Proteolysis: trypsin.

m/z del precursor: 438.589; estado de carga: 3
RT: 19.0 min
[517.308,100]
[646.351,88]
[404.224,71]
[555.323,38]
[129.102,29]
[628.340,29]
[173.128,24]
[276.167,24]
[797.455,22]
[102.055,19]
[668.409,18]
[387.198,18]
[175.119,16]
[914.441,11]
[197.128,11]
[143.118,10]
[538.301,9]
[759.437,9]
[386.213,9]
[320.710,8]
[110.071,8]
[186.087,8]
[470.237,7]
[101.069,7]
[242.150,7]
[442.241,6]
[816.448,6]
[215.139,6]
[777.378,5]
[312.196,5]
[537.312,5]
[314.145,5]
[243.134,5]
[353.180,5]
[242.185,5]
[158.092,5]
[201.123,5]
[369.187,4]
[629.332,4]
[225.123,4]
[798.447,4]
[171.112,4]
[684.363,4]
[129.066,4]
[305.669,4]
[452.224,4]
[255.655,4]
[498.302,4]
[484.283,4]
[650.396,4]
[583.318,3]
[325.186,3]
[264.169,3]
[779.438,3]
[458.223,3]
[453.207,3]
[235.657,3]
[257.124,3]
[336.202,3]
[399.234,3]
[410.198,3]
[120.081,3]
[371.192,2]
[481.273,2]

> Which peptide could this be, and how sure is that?
LKGQAGLEIQTR
Reliability: very likely, 95%

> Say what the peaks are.
  175.119 y1
  276.167 y2
  404.224 y3
  517.308 y4
  646.351 y5
  759.437 y6
  816.448 y7
  242.185 b2
  498.302 b5
  555.323 b6
  668.409 b7
  797.455 b8
  158.092 y1-NH3
  386.213 y3-H2O
  387.198 y3-NH3
  628.340 y5-H2O
  629.332 y5-NH3
  798.447 y7-H2O
  481.273 b5-NH3
  537.312 b6-H2O
  538.301 b6-NH3
  650.396 b7-H2O
  779.438 b8-H2O
  129.066 int AG
  143.118 int GL-CO
  171.112 int GL
  186.087 int GQ
  215.139 int LE-CO
  225.123 int LE-H2O
  242.150 int IQ
  243.134 int LE
  257.124 int GQA
  314.145 int GQAG
  353.180 int EIQ-H2O
  371.192 int EIQ
  102.055 imm E

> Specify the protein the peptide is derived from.
Fe2OG dioxygenase domain-containing protein (SMACR_04050, A0A8S8ZRS4), residues 215 to 226.